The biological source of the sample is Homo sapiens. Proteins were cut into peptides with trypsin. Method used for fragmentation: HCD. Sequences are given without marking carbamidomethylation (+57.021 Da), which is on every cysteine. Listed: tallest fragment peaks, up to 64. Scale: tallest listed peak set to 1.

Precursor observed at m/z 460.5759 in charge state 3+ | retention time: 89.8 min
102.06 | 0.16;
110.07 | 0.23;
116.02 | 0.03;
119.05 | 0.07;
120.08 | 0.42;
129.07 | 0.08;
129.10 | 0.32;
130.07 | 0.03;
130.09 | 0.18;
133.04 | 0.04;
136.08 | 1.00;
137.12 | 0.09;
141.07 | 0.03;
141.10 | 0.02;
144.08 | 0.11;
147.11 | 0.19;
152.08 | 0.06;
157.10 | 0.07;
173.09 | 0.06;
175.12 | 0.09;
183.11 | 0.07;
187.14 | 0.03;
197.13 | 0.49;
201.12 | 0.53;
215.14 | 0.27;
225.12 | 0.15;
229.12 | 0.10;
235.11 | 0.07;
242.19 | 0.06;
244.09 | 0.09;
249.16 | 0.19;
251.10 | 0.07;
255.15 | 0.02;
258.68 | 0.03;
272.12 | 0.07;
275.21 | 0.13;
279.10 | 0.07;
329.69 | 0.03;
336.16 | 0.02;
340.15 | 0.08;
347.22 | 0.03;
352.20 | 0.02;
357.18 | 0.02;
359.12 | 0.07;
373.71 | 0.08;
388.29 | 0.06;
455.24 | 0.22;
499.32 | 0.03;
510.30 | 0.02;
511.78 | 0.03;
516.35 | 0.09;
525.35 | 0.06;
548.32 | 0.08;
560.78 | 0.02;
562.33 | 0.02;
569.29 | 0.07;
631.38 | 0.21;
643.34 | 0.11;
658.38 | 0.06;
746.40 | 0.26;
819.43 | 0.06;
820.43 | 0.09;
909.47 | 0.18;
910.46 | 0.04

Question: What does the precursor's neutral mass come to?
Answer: It comes to 1378.706 Da, via (m/z − 1.00728) × 3.

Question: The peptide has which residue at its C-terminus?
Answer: Lysine, K.

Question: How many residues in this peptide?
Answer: Peptide length = 11 residues.

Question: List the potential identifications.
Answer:
* ELDLYDN(deam)QIKK	0.99

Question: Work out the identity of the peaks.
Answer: 136.08 imm Y | 201.12 int. LD-CO | 129.10 y1-H2O | 215.14 a2 | 746.40 y6 | 455.24 y7(2+) | 631.38 y5 | 147.11 y1 | 909.47 y7 | 130.09 y1-NH3 | 102.06 a1 | 225.12 b2-H2O | 275.21 y2 | 229.12 int. LD | 244.09 int. N(deam)Q | 516.35 y4 | 340.15 b3-H2O | 373.71 y6(2+) | 279.10 int. YD | 569.29 y9(2+) | 251.10 int. YD-CO | 359.12 int. DN(deam)Q | 242.19 int. IK | 388.29 y3 | 511.78 y8(2+) | 499.32 y4-NH3 | 258.68 y4(2+) | 357.18 int. N(deam)QI | 560.78 y9-NH3(2+)

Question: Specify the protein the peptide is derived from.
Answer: Protein phosphatase 1 regulatory subunit 7 (PPP1R7, Q15435), residues 124 to 134.

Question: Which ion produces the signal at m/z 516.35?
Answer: At m/z 516.35: y4, corresponding to the last 4 residues (QIKK), charge 1+.